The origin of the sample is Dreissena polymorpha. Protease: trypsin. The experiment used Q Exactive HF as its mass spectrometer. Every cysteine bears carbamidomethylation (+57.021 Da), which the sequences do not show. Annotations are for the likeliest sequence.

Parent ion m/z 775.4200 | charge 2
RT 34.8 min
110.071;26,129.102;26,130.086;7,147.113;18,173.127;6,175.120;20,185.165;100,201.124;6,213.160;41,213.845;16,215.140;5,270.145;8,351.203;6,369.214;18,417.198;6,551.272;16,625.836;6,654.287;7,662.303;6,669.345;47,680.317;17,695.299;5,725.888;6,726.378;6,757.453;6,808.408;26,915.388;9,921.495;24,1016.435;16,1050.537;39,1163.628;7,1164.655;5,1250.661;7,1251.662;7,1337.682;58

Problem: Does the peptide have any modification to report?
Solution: The answer is no.

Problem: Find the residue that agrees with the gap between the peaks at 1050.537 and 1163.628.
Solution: Taking the difference yields 113.091, in agreement with leucine or isoleucine (L/I), residue mass 113.084.

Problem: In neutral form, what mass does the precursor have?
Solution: The expression (m/z − 1.00728) × 2 evaluates to 1548.825 Da.

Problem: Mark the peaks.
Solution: 147.113 [y1] | 551.272 [y5] | 680.317 [y6] | 808.408 [y7] | 921.495 [y8] | 1050.537 [y9] | 1163.628 [y10] | 1250.661 [y11] | 625.836 [y11^2] | 1337.682 [y12] | 669.345 [y12^2] | 725.888 [y13^2] | 213.160 [b2] | 129.102 [y1-H2O] | 130.086 [y1-NH3] | 662.303 [y6-H2O] | 369.214 [b4-H2O] | 185.165 [a2] | 201.124 [int IS] | 417.198 [int SSIE] | 1251.662 [y11 M+1]

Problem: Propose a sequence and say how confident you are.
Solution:
1) VISSIELKETSSEK: 0.99